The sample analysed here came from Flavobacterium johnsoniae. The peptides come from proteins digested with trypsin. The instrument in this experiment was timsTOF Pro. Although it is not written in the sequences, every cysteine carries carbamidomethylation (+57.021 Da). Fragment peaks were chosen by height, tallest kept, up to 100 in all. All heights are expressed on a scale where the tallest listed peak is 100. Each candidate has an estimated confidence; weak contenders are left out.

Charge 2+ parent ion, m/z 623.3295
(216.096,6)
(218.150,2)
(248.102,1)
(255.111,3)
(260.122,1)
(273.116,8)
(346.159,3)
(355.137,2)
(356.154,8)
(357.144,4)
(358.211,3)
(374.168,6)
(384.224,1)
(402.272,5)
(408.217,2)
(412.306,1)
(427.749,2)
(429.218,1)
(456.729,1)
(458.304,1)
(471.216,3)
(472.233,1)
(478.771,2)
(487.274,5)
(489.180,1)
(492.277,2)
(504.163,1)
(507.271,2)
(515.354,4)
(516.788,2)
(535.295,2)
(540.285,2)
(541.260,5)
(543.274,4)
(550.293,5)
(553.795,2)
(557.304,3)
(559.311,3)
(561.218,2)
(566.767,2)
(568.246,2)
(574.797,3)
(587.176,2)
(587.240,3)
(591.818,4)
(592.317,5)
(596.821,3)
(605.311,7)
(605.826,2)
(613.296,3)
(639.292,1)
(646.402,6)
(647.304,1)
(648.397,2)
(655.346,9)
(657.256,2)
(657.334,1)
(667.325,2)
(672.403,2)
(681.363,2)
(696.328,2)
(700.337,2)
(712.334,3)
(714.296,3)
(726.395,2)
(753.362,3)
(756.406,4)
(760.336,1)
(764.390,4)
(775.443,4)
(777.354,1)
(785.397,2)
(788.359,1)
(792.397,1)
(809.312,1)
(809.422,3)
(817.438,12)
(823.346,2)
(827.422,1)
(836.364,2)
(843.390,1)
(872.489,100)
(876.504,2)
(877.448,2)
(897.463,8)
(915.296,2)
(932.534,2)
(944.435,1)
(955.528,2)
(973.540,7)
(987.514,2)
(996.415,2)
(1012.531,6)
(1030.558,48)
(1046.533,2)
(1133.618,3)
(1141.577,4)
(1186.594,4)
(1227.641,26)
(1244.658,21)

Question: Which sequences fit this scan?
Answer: NTGTPEMIALAK
Assignment confidence: near certain
Competing matches: -

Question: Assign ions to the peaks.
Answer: 218.150 = y2, 402.272 = y4, 515.354 = y5, 646.402 = y6, 775.443 = y7, 872.489 = y8, 973.540 = y9, 487.274 = y9(2+), 1030.558 = y10, 216.096 = b2, 273.116 = b3, 374.168 = b4, 471.216 = b5, 427.749 = y8-H2O(2+), 955.528 = y9-H2O, 507.271 = y10-NH3(2+), 557.304 = y11-H2O(2+), 255.111 = b3-H2O, 356.154 = b4-H2O, 357.144 = b4-NH3, 260.122 = internal TGT, 655.346 = internal PEMIAL

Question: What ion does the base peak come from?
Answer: m/z 872.489 is due to y8, that is, the last 8 residues (PEMIALAK), charge 1+.

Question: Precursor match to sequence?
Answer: The mass error is +0.8 ppm, as the calculated m/z is 623.3290.